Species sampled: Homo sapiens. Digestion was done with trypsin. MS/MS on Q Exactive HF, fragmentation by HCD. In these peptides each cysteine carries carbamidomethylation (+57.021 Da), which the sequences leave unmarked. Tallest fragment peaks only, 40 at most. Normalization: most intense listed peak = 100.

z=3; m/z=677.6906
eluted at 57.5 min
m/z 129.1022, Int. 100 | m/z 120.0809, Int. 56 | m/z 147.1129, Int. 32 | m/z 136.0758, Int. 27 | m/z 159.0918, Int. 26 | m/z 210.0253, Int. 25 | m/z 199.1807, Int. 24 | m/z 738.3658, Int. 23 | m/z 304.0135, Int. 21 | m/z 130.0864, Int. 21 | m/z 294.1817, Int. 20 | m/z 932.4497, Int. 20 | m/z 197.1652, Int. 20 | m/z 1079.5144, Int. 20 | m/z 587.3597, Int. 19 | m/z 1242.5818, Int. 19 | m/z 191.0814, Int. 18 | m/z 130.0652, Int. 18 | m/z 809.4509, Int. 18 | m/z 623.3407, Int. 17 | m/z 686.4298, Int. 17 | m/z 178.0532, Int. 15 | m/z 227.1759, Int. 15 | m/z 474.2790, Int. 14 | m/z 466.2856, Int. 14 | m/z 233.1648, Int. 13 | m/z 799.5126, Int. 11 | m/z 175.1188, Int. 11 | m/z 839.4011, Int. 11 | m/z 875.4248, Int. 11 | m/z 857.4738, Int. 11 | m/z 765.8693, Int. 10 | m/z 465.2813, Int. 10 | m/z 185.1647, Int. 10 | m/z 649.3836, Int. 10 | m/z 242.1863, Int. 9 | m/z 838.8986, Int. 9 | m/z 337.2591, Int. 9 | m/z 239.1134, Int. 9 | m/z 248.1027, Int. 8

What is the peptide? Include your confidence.
KLIFTSVYFGHDSELFK
How sure: secure

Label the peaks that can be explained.
y1-H2O = 129.1022 | Imm-F = 120.0809 | y1 = 147.1129 | Imm-Y = 136.0758 | y6 = 738.3658 | y1-NH3 = 130.0864 | y2 = 294.1817 | y8 = 932.4497 | y9 = 1079.5144 | y10 = 1242.5818 | y5 = 623.3407 | y14^2+ M+1 = 839.4011 | y7 = 875.4248 | b2 = 242.1863 | y14^2+ = 838.8986 | b3-H2O = 337.2591

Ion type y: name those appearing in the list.
y1, y2, y5, y6, y7, y8, y9, y10 and y14.

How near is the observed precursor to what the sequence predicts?
The theoretical m/z is 677.6910, which gives an error of -0.7 ppm.

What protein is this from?
NACHT, LRR and PYD domains-containing protein 9 (NLRP9, Q7RTR0), residues 663 to 679.